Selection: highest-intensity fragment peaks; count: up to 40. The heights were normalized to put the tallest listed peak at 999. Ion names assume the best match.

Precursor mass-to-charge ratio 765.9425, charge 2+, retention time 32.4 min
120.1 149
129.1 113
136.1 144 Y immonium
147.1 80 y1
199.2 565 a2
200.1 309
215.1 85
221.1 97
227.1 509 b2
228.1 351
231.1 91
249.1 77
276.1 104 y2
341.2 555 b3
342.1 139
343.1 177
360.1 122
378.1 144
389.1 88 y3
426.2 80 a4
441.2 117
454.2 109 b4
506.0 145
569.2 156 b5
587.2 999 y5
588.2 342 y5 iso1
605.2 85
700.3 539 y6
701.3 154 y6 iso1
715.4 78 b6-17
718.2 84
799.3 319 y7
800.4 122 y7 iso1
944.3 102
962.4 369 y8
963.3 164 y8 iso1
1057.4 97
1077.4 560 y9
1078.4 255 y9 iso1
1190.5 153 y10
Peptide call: LLNLDYVLPTIEK
Reliability: very strong, 99%
Alternative assignments: n/a
PTMs: none | Molecular formula: C72H119N15O21 | Calculated monoisotopic mass: 1529.8705 Da | Error: -0.0 ppm | Intensity explained: 72% | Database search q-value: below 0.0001

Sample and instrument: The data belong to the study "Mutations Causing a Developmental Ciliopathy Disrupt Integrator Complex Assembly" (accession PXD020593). Organisms in this study: Drosophila melanogaster and Homo sapiens. Sample conditions: strain: S2. Proteins were proteolysed with trypsin. Measurements were performed with Orbitrap Fusion as the instrument. Expect fragment mass errors of up to 0.5 m/z.